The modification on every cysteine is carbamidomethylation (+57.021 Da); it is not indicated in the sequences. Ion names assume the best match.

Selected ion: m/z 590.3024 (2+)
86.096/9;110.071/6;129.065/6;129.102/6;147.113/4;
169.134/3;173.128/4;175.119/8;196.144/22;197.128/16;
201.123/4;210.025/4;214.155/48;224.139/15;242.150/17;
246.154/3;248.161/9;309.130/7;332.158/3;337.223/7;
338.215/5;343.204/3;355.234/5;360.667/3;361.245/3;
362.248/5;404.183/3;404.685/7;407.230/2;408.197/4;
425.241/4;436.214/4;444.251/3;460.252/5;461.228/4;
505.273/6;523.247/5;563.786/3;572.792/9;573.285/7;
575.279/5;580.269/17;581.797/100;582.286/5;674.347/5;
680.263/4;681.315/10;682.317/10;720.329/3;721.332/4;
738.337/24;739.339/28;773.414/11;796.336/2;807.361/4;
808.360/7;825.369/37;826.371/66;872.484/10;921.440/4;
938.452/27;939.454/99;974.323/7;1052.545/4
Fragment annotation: y1 = 175.119 | y4 = 436.214 | y5 = 523.247 | y6 = 580.269 | y7 = 681.315 | y8 = 738.337 | y9 = 825.369 | y10 = 938.452 | b2 = 242.150 | b3 = 355.234 | y3-NH3 = 332.158 | y8-H2O = 720.329 | y8-H2O^2 = 360.667 | y9-H2O = 807.361 | y9-H2O^2 = 404.183 | b2-H2O = 224.139 | b3-H2O = 337.223 | b4-NH3 = 425.241 | a2 = 214.155 | LS-CO internal = 173.128 | LS internal = 201.123 | L/I immonium = 86.096
Top candidate: QILSGTGSSSSR
Match probability: 99%
Close rivals: none close
Modifications: none
Molecular formula: C46H82N16O20
Calculated mass: 1178.5891 Da
Precursor mass error: +0.9 ppm
Explained intensity: 33%
Cleavages seen: 8 of 11
Organism: Pisum sativum
Neutral mass: 1178.590 Da
Residues whose order the peaks leave open: Q1-I2

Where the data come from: Species sampled: Lathyrus oleraceus. Conditions of this sample: material: chloroplast membrane fraction; extract: sucrose gradient membrane fraction, in-gel tryptic digest. Protease used: trypsin. The instrument in this experiment was Orbitrap Eclipse.